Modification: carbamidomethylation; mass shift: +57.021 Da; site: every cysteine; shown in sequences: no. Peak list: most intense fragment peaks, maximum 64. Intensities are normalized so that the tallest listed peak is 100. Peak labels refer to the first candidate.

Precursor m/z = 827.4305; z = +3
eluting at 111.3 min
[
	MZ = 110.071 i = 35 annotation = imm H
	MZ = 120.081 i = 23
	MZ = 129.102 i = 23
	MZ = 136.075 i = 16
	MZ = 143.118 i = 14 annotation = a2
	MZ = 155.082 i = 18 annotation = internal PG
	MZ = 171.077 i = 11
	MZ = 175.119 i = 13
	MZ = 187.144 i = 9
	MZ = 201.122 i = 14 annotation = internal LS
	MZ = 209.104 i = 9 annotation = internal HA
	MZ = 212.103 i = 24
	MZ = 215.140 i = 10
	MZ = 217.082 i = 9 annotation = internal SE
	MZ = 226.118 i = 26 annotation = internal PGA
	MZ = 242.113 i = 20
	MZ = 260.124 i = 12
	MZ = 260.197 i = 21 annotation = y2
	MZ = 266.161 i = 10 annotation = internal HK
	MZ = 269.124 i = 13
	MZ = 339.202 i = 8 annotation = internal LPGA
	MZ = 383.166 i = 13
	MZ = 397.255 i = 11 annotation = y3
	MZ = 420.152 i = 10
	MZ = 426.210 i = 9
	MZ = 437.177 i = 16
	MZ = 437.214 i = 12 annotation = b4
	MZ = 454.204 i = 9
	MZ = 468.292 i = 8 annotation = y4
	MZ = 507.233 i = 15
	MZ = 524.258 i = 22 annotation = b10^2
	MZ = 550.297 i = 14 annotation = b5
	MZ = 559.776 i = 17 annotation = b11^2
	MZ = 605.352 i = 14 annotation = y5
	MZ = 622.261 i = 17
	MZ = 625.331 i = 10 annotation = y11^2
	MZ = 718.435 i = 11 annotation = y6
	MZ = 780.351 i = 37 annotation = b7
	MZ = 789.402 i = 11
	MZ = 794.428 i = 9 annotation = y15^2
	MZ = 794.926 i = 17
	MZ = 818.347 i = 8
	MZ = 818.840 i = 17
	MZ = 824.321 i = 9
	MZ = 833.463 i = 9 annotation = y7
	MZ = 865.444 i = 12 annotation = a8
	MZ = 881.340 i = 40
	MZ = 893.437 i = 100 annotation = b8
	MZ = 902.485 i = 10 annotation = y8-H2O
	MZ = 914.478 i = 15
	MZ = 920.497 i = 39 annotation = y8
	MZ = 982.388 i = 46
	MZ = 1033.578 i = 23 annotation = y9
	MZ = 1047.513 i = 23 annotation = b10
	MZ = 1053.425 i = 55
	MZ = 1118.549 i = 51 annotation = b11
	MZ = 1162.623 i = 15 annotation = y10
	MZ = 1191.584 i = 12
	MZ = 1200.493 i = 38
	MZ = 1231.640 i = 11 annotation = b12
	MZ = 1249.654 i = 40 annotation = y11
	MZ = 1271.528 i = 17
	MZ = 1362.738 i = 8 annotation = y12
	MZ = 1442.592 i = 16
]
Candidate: AVEHLDDLPGALSELSDLHAHKL
ID confidence: 0.99
Chemical formula: C109H174N30O36 | Calculated monoisotopic mass: 2479.2707 Da | Share of listed intensity explained: 54% | Bonds covered: 16 of 22 | Cleavage: one end was not made by the enzyme | Stretches of unproven order: A1-H4, P9-G10, K22-L23

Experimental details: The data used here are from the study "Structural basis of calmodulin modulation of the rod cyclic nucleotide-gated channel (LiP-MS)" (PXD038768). In terms of species, the sample is from Bos taurus. Recorded for this sample: material: rod outer segment membranes. Protease: trypsin. For these measurements the instrument was Orbitrap Exploris 480 and fragmentation was done by HCD.